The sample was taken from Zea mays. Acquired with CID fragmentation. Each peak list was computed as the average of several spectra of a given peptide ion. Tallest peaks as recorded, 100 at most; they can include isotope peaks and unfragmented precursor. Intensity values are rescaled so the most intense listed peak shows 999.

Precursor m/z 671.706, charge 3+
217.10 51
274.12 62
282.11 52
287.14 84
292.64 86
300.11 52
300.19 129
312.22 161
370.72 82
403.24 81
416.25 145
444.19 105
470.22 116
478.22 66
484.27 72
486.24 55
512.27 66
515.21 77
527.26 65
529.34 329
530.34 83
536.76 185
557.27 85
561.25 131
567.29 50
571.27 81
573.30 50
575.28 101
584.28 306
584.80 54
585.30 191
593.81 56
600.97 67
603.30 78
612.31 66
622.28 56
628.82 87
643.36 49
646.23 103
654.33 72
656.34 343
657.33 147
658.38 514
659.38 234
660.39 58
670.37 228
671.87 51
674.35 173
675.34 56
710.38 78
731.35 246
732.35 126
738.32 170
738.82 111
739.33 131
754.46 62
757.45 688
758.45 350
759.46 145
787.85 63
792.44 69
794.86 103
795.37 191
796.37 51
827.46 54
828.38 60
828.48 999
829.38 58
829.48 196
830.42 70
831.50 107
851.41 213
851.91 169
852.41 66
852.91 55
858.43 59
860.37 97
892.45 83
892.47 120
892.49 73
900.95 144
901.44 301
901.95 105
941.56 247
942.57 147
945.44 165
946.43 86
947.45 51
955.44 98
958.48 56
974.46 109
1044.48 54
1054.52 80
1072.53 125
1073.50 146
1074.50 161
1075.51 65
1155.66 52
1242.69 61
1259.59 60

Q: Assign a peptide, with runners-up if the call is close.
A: VISMATAPSDVLAVELLQR - 99%

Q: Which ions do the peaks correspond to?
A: 300.19 = b3, 370.72 = y6-NH3²⁺, 416.25 = y3, 484.27 = int ELLQ, 512.27 = int PSDVL, 529.34 = y4, 530.34 = y4 iso1, 585.30 = b6-H2O, 603.30 = b6, 656.34 = b7-H2O, 657.33 = b7-H2O iso1, 658.38 = y5, 659.38 = y5 iso1, 660.39 = y5 iso2, 674.35 = b7, 757.45 = y6, 758.45 = y6 iso1, 759.46 = y6 iso2, 828.48 = y7, 829.48 = y7 iso1, 830.42 = a9, 858.43 = b9, 892.47 = y17-NH3²⁺, 900.95 = y17²⁺, 901.44 = y17²⁺ iso1, 901.95 = y17²⁺ iso2, 941.56 = y8, 942.57 = y8 iso1, 955.44 = b10-H2O, 1054.52 = b11-H2O, 1072.53 = b11, 1155.66 = y10, 1242.69 = y11

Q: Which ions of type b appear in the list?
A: b3, b6, b7, b9 and b11.

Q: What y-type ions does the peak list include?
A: y3, y4, y5, y6, y7, y8, y10, y11 and y17.

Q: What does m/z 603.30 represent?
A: m/z 603.30 is assigned as b6, that is, the first 6 residues (VISMAT), charge 1+.

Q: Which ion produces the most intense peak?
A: m/z 828.48 is identified as y7, representing the last 7 residues (AVELLQR), charge 1+.